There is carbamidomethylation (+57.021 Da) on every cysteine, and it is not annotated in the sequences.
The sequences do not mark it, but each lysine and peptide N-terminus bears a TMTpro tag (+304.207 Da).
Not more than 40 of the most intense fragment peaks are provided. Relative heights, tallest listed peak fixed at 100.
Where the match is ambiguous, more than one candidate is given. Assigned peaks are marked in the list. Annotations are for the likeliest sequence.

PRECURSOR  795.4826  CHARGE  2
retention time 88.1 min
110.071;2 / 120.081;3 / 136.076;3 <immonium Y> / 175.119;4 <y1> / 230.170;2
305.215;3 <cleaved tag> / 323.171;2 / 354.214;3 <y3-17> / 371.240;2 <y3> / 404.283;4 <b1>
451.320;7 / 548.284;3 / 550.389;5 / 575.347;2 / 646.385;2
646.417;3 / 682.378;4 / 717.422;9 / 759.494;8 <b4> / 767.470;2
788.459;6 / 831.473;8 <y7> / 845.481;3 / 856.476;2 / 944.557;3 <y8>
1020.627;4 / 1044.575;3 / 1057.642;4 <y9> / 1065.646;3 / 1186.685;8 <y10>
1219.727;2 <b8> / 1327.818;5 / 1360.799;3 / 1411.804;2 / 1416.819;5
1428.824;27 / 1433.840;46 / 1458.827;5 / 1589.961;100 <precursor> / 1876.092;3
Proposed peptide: VEILPSYIPVR, confident, 99%
Theoretical neutral mass: 1588.9513 Da
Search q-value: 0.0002
Another precursor seems to contribute: GAAAAAAGQAGTVPPGAPGAPPLPGMAIVK [z=4] - 451.320 y1; 550.389 y2; 575.347 b4; 646.385 b5; 717.422 b6; 788.459 b7; 845.481 b8; 1044.575 b10

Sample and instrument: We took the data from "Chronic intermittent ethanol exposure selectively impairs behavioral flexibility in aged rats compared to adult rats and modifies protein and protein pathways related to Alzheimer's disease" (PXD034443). Origin (species): Rattus norvegicus. The sample: material: hippocampus; time: young adult (8 weeks old at start); tmt mix: ethanol gavage and water gavage rats; fraction: 12. Digestion enzyme: trypsin. The mass spectrometer was Q Exactive HF.